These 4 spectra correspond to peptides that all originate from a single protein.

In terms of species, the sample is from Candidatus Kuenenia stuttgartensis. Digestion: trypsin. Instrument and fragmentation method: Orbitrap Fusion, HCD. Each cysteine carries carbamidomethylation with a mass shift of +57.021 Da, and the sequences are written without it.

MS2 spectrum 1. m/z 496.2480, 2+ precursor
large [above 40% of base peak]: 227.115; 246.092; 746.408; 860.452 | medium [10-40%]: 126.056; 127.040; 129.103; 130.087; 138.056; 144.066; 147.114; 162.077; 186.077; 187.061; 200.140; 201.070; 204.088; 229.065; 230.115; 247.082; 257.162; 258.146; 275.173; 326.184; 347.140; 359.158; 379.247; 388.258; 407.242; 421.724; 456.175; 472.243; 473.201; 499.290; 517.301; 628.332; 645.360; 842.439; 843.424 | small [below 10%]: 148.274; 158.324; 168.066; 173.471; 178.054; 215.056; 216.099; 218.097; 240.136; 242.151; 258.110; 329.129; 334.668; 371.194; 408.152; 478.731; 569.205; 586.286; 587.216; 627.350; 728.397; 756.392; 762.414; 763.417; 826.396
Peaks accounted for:
- 147.114: y1
- 275.173: y2
- 388.258: y3
- 517.301: y4
- 645.360: y5
- 746.408: y6
- 860.452: y7
- 246.092: b2
- 347.140: b3
- 129.103: y1-H2O
- 130.087: y1-NH3
- 257.162: y2-H2O
- 258.146: y2-NH3
- 499.290: y4-H2O
- 627.350: y5-H2O
- 628.332: y5-NH3
- 728.397: y6-H2O
- 842.439: y7-H2O
- 843.424: y7-NH3
- 421.724: y7-H2O^2
- 229.065: b2-NH3
- 329.129: b3-H2O
- 587.216: b5-NH3
- 218.097: a2
- 216.099: internal-NT
- 230.115: internal-TQ
- 242.151: internal-IQ
- 258.110: internal-QE
- 359.158: internal-TQE
- 371.194: internal-QEI
- 472.243: internal-TQEI
- 473.201: internal-NTQE
Potential peptides:
  MNTQEIQK - very strong, 99%

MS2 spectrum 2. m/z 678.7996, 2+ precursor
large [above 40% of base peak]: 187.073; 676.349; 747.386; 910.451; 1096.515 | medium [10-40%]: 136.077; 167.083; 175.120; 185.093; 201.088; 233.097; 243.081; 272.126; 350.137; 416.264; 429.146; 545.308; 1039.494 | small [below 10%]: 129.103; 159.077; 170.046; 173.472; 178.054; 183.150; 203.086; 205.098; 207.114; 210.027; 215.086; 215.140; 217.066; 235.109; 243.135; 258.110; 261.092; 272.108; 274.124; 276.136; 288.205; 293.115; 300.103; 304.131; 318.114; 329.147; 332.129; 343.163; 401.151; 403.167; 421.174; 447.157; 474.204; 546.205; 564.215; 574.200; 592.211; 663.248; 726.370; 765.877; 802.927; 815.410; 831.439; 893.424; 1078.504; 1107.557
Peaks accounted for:
- 175.120: y1
- 288.205: y2
- 416.264: y3
- 545.308: y4
- 676.349: y5
- 747.386: y6
- 910.451: y7
- 1039.494: y8
- 1096.515: y9
- 261.092: b2
- 318.114: b3
- 447.157: b4
- 893.424: y7-NH3
- 1078.504: y9-H2O
- 243.081: b2-H2O
- 300.103: b3-H2O
- 429.146: b4-H2O
- 592.211: b5-H2O
- 663.248: b6-H2O
- 233.097: a2
- 159.077: internal-GE-CO
- 187.073: internal-GE
- 203.086: internal-AM
- 207.114: internal-YA-CO
- 235.109: internal-YA
- 258.110: internal-EQ
- 293.115: internal-EY
- 332.129: internal-AME
- 350.137: internal-GEY
- 421.174: internal-GEYA
- 136.077: immonium Y
Potential peptides:
  EMGEYAMEQLR - very strong, 99%

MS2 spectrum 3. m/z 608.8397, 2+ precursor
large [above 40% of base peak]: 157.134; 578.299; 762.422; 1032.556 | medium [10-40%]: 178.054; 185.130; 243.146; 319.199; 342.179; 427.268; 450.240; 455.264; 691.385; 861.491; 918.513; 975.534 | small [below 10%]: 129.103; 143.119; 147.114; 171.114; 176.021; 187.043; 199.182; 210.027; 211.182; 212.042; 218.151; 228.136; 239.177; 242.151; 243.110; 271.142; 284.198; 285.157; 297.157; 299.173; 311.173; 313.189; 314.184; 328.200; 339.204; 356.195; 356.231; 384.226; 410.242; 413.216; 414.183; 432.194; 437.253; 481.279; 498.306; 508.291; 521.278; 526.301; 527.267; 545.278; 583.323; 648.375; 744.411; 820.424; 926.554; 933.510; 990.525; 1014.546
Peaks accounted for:
- 147.114: y1
- 218.151: y2
- 319.199: y3
- 450.240: y4
- 521.278: y5
- 578.299: y6
- 691.385: y7
- 762.422: y8
- 861.491: y9
- 918.513: y10
- 975.534: y11
- 1032.556: y12
- 185.130: b2
- 242.151: b3
- 299.173: b4
- 356.195: b5
- 455.264: b6
- 526.301: b7
- 129.103: y1-H2O
- 744.411: y8-H2O
- 1014.546: y12-H2O
- 437.253: b6-H2O
- 508.291: b7-H2O
- 157.134: a2
- 328.200: a5
- 427.268: a6
- 498.306: a7
- 228.136: internal-LGG
- 271.142: internal-GGGV
- 285.157: internal-LGGG
- 313.189: internal-AIGA
Potential peptides:
  ALGGGVAIGAMTAK - very strong, 99%
Likely also present: AVIIGDPFKEK/2 at m/z 608.85, with b2 171.114, b3 284.198, y5 648.375, y7 820.424, y8 933.510

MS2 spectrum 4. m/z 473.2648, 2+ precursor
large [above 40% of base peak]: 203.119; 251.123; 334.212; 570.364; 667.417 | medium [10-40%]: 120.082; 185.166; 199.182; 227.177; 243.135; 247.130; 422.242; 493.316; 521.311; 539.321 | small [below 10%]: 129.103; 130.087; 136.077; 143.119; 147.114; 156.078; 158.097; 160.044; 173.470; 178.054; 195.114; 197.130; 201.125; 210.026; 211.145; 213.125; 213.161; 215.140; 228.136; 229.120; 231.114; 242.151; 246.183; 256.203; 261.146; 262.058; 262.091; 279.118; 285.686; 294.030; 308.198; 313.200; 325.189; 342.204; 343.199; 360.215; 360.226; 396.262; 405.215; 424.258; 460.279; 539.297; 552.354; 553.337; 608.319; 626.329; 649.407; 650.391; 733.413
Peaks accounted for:
- 147.114: y1
- 246.183: y2
- 360.226: y3
- 570.364: y5
- 285.686: y5^2
- 667.417: y6
- 334.212: y6^2
- 279.118: b2
- 129.103: y1-H2O
- 130.087: y1-NH3
- 343.199: y3-NH3
- 553.337: y5-NH3
- 650.391: y6-NH3
- 251.123: a2
- 195.114: internal-PP
- 211.145: internal-PL
- 228.136: internal-LN
- 308.198: internal-PPL
- 325.189: internal-PLN
- 422.242: internal-PPLN
- 424.258: internal-PLNV
- 521.311: internal-PPLNV
- 120.082: immonium F
Potential peptides:
  FMPPLNVK - very strong, 98%

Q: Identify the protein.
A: Acetylornithine aminotransferase (argD, Q1PX83, Kuenenia stuttgartiensis).

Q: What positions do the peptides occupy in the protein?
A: MNTQEIQK (1-8), ALGGGVAIGAMTAK (250-263), EMGEYAMEQLR (307-317), FMPPLNVK (368-375).

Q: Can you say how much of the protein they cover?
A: The peptides cover 41 of the 393 residues, i.e. 10%.